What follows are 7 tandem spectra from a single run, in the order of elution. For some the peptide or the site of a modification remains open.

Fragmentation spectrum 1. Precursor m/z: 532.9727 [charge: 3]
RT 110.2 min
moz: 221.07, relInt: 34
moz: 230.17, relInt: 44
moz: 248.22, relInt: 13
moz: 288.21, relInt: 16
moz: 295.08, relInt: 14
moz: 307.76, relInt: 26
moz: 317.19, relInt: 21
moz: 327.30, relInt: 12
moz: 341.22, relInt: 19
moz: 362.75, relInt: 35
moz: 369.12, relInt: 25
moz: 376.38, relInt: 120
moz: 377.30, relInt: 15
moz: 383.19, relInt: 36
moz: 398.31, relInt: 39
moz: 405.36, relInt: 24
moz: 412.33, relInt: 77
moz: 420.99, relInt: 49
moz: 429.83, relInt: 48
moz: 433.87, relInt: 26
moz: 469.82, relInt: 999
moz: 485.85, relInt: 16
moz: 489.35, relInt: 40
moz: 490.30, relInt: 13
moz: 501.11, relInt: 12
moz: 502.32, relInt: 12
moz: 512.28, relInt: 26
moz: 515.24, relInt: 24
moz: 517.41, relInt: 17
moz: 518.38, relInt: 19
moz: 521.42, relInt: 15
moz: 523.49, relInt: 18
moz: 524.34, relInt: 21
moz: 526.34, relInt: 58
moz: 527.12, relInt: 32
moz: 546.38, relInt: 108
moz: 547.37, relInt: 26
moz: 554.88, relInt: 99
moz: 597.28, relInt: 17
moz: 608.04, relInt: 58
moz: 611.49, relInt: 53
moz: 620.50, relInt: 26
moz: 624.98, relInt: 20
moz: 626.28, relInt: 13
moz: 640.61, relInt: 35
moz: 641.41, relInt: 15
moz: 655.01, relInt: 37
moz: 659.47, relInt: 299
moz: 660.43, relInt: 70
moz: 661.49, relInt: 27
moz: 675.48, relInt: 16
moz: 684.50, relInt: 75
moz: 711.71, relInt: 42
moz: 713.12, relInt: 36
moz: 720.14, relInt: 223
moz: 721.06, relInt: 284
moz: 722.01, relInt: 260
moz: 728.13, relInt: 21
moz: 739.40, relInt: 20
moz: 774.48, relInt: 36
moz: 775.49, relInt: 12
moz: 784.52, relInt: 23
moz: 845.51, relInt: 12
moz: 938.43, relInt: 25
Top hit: [+229.1629]-TLTNDYNGLK[+229.1629] [very strong]
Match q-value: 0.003; Protein match: Kinesin-like protein KIFC3 (Kifc3, O35231); Protein positions: 375-384
Assignments:
y1: 376.38
y1 iso1: 377.30
y5++: 412.33
y2: 489.35
y2 iso1: 490.30
y3: 546.38
y3 iso1: 547.37
b8++: 554.88
b9++: 611.49
b4: 659.47
b5: 774.48
b5 iso1: 775.49

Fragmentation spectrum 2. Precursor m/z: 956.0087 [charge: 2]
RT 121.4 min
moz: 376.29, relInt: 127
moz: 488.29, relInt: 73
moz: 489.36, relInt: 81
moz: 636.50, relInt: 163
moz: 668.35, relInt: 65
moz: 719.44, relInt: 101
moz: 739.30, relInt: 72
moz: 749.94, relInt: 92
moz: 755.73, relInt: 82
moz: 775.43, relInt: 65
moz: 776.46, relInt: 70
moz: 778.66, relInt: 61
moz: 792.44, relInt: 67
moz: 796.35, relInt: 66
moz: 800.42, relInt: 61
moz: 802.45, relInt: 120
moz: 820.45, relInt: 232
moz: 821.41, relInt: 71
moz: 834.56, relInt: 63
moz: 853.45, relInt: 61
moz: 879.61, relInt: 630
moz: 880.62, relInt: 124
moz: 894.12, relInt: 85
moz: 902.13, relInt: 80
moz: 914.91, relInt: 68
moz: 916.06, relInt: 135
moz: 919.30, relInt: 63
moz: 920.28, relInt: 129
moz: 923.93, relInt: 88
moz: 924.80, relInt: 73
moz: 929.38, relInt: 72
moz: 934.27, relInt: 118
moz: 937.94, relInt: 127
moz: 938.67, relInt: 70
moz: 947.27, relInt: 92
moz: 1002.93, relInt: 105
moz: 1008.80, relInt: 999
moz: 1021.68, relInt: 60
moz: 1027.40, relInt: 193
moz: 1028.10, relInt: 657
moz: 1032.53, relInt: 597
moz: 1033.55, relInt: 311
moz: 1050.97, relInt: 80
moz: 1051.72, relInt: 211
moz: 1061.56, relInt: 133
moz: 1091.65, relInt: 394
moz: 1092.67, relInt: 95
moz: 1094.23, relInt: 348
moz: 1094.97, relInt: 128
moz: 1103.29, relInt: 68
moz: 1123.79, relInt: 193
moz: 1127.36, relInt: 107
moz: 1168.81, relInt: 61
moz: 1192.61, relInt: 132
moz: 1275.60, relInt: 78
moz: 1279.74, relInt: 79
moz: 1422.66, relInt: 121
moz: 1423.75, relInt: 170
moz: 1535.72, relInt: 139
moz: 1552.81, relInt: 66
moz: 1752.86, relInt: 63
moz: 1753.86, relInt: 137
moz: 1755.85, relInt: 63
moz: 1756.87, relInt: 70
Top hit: [+229.1629]-EEGSSTPDGSVFIK[+229.1629] [very strong]
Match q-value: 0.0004; Protein match: Tetratricopeptide repeat protein 33 (Ttc33, Q9D6K7); Protein positions: 247-260
Assignments:
y1: 376.29
b2: 488.29
y2: 489.36
y3: 636.50
b5: 719.44
a6: 792.44
b6-H2O: 802.45
b6: 820.45
b6 iso1: 821.41
y6: 879.61
y6 iso1: 880.62
parent-H2O++: 947.27
b8: 1032.53
b8 iso1: 1033.55
a9: 1061.56
y8: 1091.65
y8 iso1: 1092.67
y9: 1192.61
b11: 1275.60
y10: 1279.74
b12: 1422.66
y12: 1423.75
b13: 1535.72
y13: 1552.81

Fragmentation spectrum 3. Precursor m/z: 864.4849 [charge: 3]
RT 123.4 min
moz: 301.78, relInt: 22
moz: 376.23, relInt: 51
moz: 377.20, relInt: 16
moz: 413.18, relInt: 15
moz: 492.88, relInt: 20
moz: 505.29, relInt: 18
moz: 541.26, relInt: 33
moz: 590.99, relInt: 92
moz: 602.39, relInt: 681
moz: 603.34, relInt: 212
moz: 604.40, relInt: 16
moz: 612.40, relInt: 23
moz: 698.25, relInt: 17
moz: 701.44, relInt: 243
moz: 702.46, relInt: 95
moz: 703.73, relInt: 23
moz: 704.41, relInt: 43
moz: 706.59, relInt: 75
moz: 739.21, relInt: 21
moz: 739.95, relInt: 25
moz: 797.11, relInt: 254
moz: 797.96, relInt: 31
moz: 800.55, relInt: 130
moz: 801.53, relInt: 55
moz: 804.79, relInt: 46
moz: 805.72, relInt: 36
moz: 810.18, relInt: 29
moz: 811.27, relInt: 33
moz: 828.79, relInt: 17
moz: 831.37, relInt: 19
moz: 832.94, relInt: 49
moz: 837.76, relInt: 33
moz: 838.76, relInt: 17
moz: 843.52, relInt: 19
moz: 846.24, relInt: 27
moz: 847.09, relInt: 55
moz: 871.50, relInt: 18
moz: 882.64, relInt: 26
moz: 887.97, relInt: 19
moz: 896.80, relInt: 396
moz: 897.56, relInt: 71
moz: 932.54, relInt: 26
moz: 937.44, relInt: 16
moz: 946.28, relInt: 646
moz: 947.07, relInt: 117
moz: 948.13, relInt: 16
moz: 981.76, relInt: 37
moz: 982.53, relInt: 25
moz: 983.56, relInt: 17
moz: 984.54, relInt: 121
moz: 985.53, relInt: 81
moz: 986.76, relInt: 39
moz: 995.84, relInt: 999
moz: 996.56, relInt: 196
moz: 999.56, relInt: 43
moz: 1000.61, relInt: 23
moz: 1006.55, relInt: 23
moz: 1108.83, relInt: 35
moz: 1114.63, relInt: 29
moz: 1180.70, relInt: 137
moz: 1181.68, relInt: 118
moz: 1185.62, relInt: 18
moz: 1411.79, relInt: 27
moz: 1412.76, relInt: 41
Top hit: [+229.1629]-RPEATTVPVPEADQAVVPEK[+229.1629] [very strong]
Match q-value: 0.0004; Protein match: Titin (Ttn, A2ASS6); Protein positions: 12123-12142
Assignments:
y3++: 301.78
y1: 376.23
y1 iso1: 377.20
y2: 505.29
b8++: 541.26
b9++: 590.99
y3: 602.39
y3 iso1: 603.34
b3: 612.40
y4: 701.44
y4 iso1: 702.46
y11++: 706.59
b13++: 797.11
y5: 800.55
y5 iso1: 801.53
y6: 871.50
b15++: 896.80
b16++: 946.28
b7: 984.54
b7 iso1: 985.53
b17++: 995.84
y7: 999.56
y7 iso1: 1000.61
b19++: 1108.83
y8: 1114.63
b9: 1180.70
b9 iso1: 1181.68
y11: 1411.79

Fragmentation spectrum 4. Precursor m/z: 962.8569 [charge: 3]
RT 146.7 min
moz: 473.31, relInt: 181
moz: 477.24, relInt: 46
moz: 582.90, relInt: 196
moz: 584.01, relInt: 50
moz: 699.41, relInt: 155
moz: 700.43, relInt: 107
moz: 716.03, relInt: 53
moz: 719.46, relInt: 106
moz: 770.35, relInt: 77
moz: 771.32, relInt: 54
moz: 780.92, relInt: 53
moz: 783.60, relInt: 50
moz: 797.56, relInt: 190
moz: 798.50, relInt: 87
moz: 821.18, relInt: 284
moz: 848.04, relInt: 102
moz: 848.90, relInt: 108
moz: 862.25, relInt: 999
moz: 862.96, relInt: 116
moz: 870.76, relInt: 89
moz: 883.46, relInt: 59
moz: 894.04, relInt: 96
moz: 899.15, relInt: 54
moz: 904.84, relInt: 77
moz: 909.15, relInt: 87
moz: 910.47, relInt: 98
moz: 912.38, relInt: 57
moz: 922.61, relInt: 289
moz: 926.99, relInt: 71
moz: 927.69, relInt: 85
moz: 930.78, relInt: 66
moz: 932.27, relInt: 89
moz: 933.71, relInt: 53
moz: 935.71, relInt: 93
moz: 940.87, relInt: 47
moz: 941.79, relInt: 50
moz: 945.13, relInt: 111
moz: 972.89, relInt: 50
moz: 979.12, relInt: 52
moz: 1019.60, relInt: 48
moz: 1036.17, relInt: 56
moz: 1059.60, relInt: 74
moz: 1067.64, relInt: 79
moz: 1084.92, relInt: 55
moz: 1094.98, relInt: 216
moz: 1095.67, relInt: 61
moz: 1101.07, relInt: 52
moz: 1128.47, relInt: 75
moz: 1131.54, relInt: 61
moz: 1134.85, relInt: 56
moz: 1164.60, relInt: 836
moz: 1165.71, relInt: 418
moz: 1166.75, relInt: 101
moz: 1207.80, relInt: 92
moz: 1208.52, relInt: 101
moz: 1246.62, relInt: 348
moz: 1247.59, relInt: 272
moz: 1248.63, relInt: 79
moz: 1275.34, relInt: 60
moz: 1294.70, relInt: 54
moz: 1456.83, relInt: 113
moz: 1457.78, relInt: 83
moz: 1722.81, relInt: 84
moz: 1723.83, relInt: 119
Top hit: [+229.1629]-ADTTTPTTIDPIHEPPSLAPEPK[+229.1629] [very strong]
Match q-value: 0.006; Protein match: Bromodomain-containing protein 4 (Brd4, Q9ESU6); Protein positions: 293-315
Assignments:
y2: 473.31
y9++: 582.90
y4: 699.41
y11++: 716.03
b5: 719.46
y5: 770.35
b13++: 797.56
y13++: 821.18
b14++: 862.25
y22+++: 862.96
y6: 883.46
b15++: 910.47
y17++: 1036.17
y8: 1067.64
b19++: 1094.98
b9: 1131.54
y9: 1164.60
y9 iso1: 1165.71
b21++: 1207.80
b10: 1246.62
b10 iso1: 1247.59
b12: 1456.83
b12 iso1: 1457.78
b14: 1722.81

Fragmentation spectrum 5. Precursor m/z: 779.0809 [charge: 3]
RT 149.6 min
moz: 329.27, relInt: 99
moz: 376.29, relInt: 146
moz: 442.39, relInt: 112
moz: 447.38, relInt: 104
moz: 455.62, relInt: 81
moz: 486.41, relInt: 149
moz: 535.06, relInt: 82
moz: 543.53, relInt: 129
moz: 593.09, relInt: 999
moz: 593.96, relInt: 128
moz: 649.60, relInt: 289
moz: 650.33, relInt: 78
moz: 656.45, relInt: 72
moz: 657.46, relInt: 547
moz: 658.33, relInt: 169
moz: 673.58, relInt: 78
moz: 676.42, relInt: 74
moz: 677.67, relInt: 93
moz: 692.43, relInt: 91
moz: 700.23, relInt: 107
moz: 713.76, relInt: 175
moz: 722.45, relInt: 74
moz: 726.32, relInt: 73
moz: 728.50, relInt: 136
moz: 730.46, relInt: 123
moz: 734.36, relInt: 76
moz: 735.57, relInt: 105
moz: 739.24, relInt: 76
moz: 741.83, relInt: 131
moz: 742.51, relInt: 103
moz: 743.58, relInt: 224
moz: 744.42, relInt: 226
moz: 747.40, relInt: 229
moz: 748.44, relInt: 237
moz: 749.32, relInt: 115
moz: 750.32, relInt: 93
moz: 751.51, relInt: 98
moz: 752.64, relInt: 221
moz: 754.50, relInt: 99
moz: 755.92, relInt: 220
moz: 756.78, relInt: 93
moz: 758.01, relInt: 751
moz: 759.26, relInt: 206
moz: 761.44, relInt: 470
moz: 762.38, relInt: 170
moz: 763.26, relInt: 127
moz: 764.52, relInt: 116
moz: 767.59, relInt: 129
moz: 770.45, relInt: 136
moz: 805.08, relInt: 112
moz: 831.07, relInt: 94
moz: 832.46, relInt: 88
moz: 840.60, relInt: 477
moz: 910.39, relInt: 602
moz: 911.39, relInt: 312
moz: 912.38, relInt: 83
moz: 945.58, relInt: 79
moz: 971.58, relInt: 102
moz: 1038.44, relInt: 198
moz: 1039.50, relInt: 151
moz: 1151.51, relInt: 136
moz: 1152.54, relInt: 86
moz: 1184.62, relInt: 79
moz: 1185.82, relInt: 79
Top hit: [+229.1629]-VLTGTGNVNVIQPDYAM[+15.9949]AAR [strong]
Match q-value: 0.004; Protein match: Mitochondrial ribosome-associated GTPase 1 (Mtg1, Q8R2R6); Protein positions: 283-302
Assignments:
b1: 329.27
b2: 442.39
y5: 535.06
b3 or b9++: 543.53
b10++: 593.09
b11++: 649.60
b12++: 713.76
a6: 730.46
y8: 910.39
y8 iso1: 911.39
b8: 971.58
y9: 1038.44
y9 iso1: 1039.50
y10: 1151.51
y10 iso1: 1152.54
b10: 1184.62

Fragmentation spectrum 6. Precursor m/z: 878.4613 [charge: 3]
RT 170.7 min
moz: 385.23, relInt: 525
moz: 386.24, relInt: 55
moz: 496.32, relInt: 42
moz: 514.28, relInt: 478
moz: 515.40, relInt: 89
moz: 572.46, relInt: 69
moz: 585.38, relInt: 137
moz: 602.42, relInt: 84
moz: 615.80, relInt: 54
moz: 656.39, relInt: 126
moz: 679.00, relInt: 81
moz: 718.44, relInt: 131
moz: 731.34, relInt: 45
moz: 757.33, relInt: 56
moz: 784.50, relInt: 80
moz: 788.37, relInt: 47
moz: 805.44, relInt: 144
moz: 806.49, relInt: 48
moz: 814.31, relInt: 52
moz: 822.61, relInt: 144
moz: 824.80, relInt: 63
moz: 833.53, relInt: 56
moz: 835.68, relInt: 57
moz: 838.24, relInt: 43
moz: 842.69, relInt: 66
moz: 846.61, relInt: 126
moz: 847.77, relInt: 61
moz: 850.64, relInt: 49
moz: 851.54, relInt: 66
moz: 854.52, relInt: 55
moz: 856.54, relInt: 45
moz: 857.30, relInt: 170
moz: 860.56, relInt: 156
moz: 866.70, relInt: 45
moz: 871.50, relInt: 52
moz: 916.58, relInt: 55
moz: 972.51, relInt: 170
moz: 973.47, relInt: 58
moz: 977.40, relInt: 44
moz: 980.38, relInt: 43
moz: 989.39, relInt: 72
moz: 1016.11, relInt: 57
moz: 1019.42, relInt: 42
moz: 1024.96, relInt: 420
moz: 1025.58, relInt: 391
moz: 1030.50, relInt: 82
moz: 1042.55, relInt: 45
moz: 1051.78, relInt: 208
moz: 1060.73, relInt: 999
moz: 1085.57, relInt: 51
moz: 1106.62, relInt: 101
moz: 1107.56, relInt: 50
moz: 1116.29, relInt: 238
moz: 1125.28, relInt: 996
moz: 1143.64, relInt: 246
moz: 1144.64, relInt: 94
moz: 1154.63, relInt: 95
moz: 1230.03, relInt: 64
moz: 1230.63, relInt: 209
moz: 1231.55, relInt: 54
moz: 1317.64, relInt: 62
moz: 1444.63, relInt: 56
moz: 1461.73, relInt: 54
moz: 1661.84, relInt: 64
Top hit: [+229.1629]-LDIM[+15.9949]SPQLSSGSSLTSQAAEPLR [very strong]
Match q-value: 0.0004; Protein match: Thyroid hormone receptor interactor 11 (Trip11, B2RY51); Protein positions: 1306-1328
Assignments:
y3: 385.23
y3 iso1: 386.24
y4-H2O: 496.32
y4: 514.28
y4 iso1: 515.40
y5: 585.38
y6: 656.39
b11-H2O++: 679.00
b4: 718.44
b12++: 731.34
y7: 784.50
b5: 805.44
b5 iso1: 806.49
b14-H2O++: 822.61
y8-NH3: 854.52
y17++: 866.70
y8: 871.50
b16-H2O++: 916.58
y9: 972.51
y9 iso1: 973.47
b18-H2O++: 1016.11
b18++: 1024.96
b7: 1030.50
b19-H2O++: 1051.78
b19++: 1060.73
y10: 1085.57
b20-H2O++: 1116.29
b20++: 1125.28
b8: 1143.64
b8 iso1: 1144.64
y11-H2O: 1154.63
b9: 1230.63
b9 iso1: 1231.55
b10: 1317.64
b12: 1461.73
b14: 1661.84

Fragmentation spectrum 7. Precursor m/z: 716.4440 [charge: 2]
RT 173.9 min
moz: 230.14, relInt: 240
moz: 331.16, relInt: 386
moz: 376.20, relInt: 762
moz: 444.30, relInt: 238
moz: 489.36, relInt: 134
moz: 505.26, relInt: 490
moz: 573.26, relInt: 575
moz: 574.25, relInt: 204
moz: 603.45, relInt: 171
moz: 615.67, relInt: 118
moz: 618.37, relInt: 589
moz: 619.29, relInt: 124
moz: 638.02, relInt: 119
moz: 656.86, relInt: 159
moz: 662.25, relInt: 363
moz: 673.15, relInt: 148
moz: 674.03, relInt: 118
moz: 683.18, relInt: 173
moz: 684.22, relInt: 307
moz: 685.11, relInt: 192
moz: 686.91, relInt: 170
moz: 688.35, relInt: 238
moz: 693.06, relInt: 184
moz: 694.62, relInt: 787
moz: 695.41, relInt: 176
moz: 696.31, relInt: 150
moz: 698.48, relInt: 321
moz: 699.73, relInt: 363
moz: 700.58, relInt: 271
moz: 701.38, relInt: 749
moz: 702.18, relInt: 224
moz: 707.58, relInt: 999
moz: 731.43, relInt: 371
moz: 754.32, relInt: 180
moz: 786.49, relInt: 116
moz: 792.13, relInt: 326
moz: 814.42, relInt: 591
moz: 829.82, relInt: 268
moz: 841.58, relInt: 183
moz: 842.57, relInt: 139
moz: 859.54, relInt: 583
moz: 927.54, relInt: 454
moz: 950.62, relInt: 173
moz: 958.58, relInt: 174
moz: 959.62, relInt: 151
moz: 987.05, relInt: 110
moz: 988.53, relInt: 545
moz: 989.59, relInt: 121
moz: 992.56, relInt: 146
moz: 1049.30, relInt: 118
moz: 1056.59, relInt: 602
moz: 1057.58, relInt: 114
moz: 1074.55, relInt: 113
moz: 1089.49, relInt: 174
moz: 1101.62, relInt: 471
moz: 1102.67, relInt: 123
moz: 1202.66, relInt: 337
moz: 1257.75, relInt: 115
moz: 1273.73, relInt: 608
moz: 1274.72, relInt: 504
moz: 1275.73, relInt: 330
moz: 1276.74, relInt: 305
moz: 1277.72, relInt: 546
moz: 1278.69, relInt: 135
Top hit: [+229.1629]-TLQEILEK[+229.1629] [moderate] or [+229.1629]-TLEQILEK[+229.1629] [very weak]
The peaks leave doubt about the order of one residue pair.
Assignments, assuming the first:
b1: 331.16
y1: 376.20
b2: 444.30
y2: 505.26
y3: 618.37
y3 iso1: 619.29
b4: 701.38
b4 iso1: 702.18
parent-H2O++: 707.58
y4: 731.43
a5: 786.49
b5: 814.42
b6: 927.54
y6: 988.53
y6 iso1: 989.59
b7: 1056.59
b7 iso1: 1057.58
y7: 1101.62
y7 iso1: 1102.67

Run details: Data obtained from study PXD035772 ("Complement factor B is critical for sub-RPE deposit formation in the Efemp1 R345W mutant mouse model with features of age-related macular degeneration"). This sample is of Mus musculus origin. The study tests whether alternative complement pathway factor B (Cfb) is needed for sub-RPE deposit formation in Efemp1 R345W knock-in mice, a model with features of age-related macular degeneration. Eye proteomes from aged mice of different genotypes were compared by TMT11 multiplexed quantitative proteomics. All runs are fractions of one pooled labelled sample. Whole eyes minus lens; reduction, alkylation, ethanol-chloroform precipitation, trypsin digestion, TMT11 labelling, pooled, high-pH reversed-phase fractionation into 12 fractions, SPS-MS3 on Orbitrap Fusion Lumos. Proteolytic enzyme: trypsin. The fragmentation method was CID, and the measurements were made on Orbitrap Fusion Lumos. Expect fragment mass errors of up to 0.5 m/z.